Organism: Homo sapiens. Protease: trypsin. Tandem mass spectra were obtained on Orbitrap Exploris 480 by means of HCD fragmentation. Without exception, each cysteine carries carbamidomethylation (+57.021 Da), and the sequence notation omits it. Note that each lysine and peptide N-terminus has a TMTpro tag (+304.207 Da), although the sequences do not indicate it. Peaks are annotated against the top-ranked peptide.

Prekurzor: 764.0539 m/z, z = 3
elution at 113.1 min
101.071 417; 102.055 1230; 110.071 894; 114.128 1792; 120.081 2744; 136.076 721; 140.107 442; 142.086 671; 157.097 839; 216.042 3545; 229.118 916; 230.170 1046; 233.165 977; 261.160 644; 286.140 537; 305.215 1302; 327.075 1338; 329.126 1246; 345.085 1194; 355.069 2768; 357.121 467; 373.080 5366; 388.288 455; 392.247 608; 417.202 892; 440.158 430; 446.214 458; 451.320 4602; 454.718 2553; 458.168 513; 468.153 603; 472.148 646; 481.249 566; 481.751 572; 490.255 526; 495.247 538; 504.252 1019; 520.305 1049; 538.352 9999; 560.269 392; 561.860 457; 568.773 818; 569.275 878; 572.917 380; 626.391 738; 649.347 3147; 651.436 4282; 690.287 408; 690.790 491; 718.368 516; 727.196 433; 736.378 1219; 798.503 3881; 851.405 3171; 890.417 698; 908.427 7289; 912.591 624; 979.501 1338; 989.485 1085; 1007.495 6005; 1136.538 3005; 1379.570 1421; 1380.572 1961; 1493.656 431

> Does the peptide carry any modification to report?
Yes. Reportable: phosphorylation on Y9.

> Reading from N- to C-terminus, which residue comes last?
K = lysine.

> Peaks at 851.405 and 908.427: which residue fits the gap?
The gap comes to 57.022. The residue that fits is glycine (G), residue mass 57.021.

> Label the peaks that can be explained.
immonium Q = 101.07; immonium E = 102.06; immonium F = 120.08; immonium Y = 136.08; int(GV) = 157.10; immonium Y(ph) = 216.04; int(VE) = 229.12; int(IF-CO) = 233.17; int(IF) = 261.16; int(GVE) = 286.14; cleaved tag = 305.22; int(Y[Phospho]I-CO) = 329.13; int(EY[Phospho]-CO) = 345.09; int(EY[Phospho]-H2O) = 355.07; int(Y[Phospho]I) = 357.12; int(EY[Phospho]) = 373.08; b1 = 392.25; y1 = 451.32; int(VEY[Phospho]) = 472.15; b2 = 520.31; y2 = 538.35; b3 = 649.35; y3 = 651.44; b4-H2O = 718.37; b4 = 736.38; y4 = 798.50; b5 = 851.41; b6-H2O = 890.42; b6 = 908.43; a7 = 979.50; b7-H2O = 989.49; b7 = 1007.50; b8 = 1136.54; b9 = 1379.57; b9 isotope = 1380.57

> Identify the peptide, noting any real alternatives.
SQESDGVEY[Phospho]IFISK (prob. 0.99)

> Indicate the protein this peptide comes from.
MAGUK p55 subfamily member 7 (MPP7, Q5T2T1), residues 409 to 422.

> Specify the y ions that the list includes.
y1, y2, y3 and y4.

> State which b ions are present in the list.
b1, b2, b3, b4, b5, b6, b7, b8 and b9.

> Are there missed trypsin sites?
None.